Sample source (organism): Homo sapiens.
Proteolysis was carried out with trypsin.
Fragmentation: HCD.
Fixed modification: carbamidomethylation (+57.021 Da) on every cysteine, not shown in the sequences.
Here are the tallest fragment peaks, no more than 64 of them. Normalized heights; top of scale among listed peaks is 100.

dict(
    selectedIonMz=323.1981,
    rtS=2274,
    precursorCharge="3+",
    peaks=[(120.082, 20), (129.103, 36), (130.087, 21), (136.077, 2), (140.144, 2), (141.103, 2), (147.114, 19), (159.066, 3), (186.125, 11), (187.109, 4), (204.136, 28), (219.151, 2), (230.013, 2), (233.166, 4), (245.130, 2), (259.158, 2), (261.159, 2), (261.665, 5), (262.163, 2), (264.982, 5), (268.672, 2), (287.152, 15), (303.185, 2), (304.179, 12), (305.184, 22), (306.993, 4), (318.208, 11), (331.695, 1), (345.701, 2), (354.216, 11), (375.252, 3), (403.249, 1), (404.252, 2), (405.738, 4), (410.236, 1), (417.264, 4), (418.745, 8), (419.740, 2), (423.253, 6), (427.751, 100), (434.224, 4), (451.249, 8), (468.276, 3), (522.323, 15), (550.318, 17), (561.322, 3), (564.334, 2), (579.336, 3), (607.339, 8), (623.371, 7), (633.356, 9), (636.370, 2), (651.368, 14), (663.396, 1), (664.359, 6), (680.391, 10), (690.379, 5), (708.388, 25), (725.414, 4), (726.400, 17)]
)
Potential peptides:
1) IFRFVTGK	0.99
Modifications: none | Molecular formula: C47H74N12O10 | Monoisotopic mass: 966.5651 Da | Error: +7.6 ppm | Bond coverage: 7 of 7 | From protein: Peptidylprolyl isomerase domain and WD repeat-containing protein 1 (PPWD1, Q96BP3) | Residues: 306-313 | Residues whose order the peaks leave open: none
Identified fragments: imm. F (120.082), y1-H2O+ (129.103), y1-NH3+ (130.087), y1+ (147.114), y2-H2O+ (186.125), y2-NH3+ (187.109), y2+ (204.136), a2+ (233.166), b2+ (261.159), internal FR (304.179), y3+ (305.184), y6-NH3++ (345.701), y6++ (354.216), internal RFV (403.249), y4+ (404.252), b3+ (417.264), y7-H2O++ (418.745), y7++ (427.751), internal FRF (451.249), internal FRFV (550.318), b4+ (564.334), b5+ (663.396)